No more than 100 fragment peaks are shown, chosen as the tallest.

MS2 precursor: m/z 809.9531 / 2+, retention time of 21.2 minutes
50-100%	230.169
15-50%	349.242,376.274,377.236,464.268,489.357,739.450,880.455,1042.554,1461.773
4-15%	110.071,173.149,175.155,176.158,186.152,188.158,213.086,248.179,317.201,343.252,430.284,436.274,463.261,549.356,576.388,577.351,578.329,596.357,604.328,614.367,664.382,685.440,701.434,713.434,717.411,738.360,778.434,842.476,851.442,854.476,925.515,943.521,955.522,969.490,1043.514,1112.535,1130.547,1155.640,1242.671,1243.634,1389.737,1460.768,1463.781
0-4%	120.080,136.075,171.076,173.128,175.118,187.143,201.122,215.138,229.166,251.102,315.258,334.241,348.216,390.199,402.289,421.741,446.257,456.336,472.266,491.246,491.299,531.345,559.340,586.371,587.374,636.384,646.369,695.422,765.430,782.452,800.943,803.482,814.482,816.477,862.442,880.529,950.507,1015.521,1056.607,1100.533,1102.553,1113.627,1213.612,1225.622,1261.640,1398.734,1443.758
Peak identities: 376.274 (y1), 489.357 (y2), 576.388 (y3), 739.450 (y4), 854.476 (y5), 955.522 (y6), 1042.554 (y7), 1155.640 (y8), 578.329 (y8²⁺), 1242.671 (y9), 377.236 (b1), 464.268 (b2), 577.351 (b3), 664.382 (b4), 765.430 (b5), 880.455 (b6), 1043.514 (b7), 1130.547 (b8), 1243.634 (b9), 446.257 (b2-H2O), 559.340 (b3-H2O), 646.369 (b4-H2O), 862.442 (b6-H2O), 1112.535 (b8-H2O), 1225.622 (b9-H2O), 349.242 (a1), 436.274 (a2), 549.356 (a3), 636.384 (a4), 1015.521 (a7), 1102.553 (a8), 800.943 (prec-H2O²⁺), 173.128 (internal SI-CO), 201.122 (internal SI), 251.102 (internal YS), 120.080 (immonium F), 136.075 (immonium Y), 230.169 (intact tag)
Interpretation: [TMT6plex]-FSISTDYSLK[TMT6plex] (99%)
Modifications: a TMT 6/10/11-plex tag on the N-terminus and a TMT 6/10/11-plex tag on K10
Elemental formula: C69[13C]8H121N13[15N]2O22
Theoretical neutral mass: 1617.9020 Da
Precursor mass error: -6.4 ppm
Neutral mass: 1617.892 Da
Probably co-isolated: [TMT6plex]-C[Carbamidomethyl]TLLVTPDLK[TMT6plex], charge 2, m/z 809.48; its peaks: 491.246 (b2), 604.328 (b3), 701.434 (y4), 717.411 (b4), 816.477 (b5)

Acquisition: Digest: trypsin. Fragmentation: HCD.